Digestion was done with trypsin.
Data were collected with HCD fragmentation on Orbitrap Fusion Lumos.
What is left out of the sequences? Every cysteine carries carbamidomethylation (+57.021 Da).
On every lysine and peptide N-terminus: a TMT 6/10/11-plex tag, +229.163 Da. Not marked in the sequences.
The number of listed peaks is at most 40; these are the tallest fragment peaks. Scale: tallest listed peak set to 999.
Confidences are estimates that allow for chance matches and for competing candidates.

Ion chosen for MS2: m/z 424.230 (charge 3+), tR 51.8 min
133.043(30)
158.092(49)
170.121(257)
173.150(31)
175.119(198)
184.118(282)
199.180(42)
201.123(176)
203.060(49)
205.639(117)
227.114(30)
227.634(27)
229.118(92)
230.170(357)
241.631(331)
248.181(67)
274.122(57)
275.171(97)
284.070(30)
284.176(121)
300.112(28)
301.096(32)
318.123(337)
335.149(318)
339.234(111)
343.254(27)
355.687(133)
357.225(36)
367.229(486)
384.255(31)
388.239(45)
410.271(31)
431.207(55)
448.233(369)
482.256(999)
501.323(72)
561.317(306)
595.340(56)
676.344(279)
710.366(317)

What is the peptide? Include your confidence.
HDLDLICR [near certain, 99%]

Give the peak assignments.
| m/z | ion |
|---|---|
| 133.043 | Imm-C(cam) |
| 158.092 | y1-NH3 |
| 175.119 | y1 |
| 184.118 | b1²⁺ |
| 201.123 | int. DL-CO |
| 229.118 | int. DL |
| 230.170 | tag ion |
| 241.631 | b2²⁺ |
| 274.122 | int. IC |
| 318.123 | y2-NH3 |
| 335.149 | y2 |
| 339.234 | a1 |
| 355.687 | b4²⁺ |
| 367.229 | b1 |
| 431.207 | y3-NH3 |
| 448.233 | y3 |
| 482.256 | b2 |
| 561.317 | y4 |
| 595.340 | b3 |
| 676.344 | y5 |
| 710.366 | b4 |